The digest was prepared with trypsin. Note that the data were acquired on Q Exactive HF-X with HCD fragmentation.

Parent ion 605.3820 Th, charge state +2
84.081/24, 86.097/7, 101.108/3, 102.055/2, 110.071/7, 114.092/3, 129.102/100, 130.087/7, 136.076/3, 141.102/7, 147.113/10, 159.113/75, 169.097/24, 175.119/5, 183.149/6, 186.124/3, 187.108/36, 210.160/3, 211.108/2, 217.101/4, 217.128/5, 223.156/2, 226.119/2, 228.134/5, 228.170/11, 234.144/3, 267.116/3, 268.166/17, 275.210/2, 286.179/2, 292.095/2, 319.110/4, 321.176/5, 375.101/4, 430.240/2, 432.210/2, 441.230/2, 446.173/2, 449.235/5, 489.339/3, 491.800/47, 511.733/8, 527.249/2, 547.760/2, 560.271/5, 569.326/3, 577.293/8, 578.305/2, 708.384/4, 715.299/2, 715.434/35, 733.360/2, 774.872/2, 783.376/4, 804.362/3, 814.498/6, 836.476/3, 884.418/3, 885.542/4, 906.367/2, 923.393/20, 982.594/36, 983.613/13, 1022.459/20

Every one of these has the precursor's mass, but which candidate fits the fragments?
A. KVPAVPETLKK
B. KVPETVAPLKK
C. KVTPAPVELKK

Which one? A, KVPAVPETLKK.

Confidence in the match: 99%
Fragment annotation: y1-H2O at 129.102 | y9^2 at 491.800 | y9 at 982.594 | y6 at 715.434 | imm(K-NH3) at 84.081 | VPA internal at 268.166 | b2 at 228.170 | y1 at 147.113 | imm(L/I) at 86.097 | y1-NH3 at 130.087 | y7 at 814.498 | y8 at 885.542 | b2-H2O at 210.160 | PETLK internal at 569.326 | y4 at 489.339 | a1 at 101.108 | y2 at 275.210 | imm(E) at 102.055